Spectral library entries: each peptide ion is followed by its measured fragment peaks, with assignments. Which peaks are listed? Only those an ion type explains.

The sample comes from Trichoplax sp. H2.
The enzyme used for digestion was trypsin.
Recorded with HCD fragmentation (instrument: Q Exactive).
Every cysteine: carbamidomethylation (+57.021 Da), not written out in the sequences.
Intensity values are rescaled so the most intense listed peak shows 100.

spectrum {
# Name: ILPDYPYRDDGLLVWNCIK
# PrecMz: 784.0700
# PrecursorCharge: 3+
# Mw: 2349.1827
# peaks
> 185.091  20.0% internal-PD-28
> 185.164  31.2% internal-LV-28
> 199.180  100.0% a2
> 213.086  64.7% internal-PD
> 213.158  17.5% internal-LV
> 227.174  34.7% b2
> 376.149  20.1% internal-PDY
> 420.226  19.3% y3
> 534.268  32.6% y4
> 653.304  15.7% b11^2
> 720.346  83.7% y5
> 819.414  51.1% y6
> 874.938  44.5% y14^2
> 932.497  21.8% y7
> 956.470  58.7% y15^2
> 1013.984  25.4% y16^2
> 1062.510  74.6% y17^2
> 1102.603  12.5% y9
> 1305.606  24.5% b11
}
Estimated confidence: confident